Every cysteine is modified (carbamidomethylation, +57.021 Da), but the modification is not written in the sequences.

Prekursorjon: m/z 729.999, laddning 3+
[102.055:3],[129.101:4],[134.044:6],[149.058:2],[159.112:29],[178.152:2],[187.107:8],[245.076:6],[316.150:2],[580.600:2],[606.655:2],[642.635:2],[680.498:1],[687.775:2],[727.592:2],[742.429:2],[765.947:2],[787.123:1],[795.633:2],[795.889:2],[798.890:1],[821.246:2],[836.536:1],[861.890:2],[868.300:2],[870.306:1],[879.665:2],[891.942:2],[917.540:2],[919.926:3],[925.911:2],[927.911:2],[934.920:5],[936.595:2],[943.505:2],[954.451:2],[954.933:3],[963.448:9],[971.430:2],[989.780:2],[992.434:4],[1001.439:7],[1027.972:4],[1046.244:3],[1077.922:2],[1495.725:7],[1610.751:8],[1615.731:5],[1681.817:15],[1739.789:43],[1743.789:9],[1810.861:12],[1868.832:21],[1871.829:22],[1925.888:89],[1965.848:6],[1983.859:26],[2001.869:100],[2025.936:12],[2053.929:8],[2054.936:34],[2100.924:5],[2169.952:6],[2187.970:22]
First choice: SVEEQIKRNRYYDEDED (secure)
Elemental formula: C91H138N26O37 | Explained intensity: 67% | Cleavages seen: 10 of 16 | Protein match: LIM domain and actin-binding protein 1 (LIMA1, Q9UHB6)
Annotation: 102.055 [imm E] | 134.044 [y1] | 159.112 [a2] | 187.107 [b2] | 245.076 [y2-H2O] | 316.150 [b3] | 687.775 [y10++] | 927.911 [y14-H2O++] | 954.451 [b15-H2O++] | 954.933 [b15-NH3++] | 963.448 [b15++] | 992.434 [y15-H2O++] | 1001.439 [y15++] | 1027.972 [b16++] | 1615.731 [y12] | 1681.817 [b13] | 1743.789 [y13] | 1810.861 [b14] | 1925.888 [b15] | 1983.859 [y15-H2O] | 2001.869 [y15] | 2054.936 [b16] | 2100.924 [y16] | 2187.970 [precursor]

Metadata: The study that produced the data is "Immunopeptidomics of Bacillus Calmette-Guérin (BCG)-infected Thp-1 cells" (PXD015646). Sample details: organism: Homo sapiens infected with Mycobacterium bovis BCG; strain: THP-1; material: macrophage-like cells (PMA-differentiated); treatment: infection with BCG-GFP; extract: HLA class I-bound peptides (W6/32 immunoprecipitation); fraction: pooled odd HPLC fractions. Was there a digestion step? No, the peptides were measured without protease treatment. The instrument was Orbitrap Fusion Lumos.